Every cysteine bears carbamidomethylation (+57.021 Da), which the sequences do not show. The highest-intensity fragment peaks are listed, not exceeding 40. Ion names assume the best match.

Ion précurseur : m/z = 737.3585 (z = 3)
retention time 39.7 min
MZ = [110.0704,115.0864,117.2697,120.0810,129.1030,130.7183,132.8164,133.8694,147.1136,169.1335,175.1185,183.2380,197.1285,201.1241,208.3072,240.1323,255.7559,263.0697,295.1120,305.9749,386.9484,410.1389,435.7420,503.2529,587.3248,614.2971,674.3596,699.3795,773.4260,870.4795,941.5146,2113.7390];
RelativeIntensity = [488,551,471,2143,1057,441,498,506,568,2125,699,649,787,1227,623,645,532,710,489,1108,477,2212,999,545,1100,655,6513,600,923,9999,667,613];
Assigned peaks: 870.4795 -> y(10), 674.3596 -> y(8), 410.1389 -> FM[Oxidation]D internal, 120.0810 -> imm F, 169.1335 -> PV-CO internal, 201.1241 -> a(2), 587.3248 -> y(7), 435.7420 -> y(10)^2, 773.4260 -> y(9), 197.1285 -> PV internal, 263.0697 -> M[Oxidation]D internal, 175.1185 -> y(1), 941.5146 -> y(11), 295.1120 -> FM[Oxidation] internal
Plausible peptides: {"EVEKM[Oxidation]GAVFM[Oxidation]DAPVSGGVGAAR": "90%"}
Mass error: +1.3 ppm | Explained intensity: 74% | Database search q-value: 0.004 | Source protein: 3-hydroxyisobutyrate dehydrogenase, mitochondrial (HIBADH, P31937) | Neutral mass: 2209.054 Da | Stretches of unproven order: E1-D11, G16-A21

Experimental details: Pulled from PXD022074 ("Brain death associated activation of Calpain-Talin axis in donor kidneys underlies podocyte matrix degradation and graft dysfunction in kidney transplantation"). Source organism: Homo sapiens. Sample details: run type: fraction series; material: kidney cortex biopsy, pooled; fraction: gel slice 17. The peptides come from proteins digested with trypsin. Instrument | Q Exactive HF.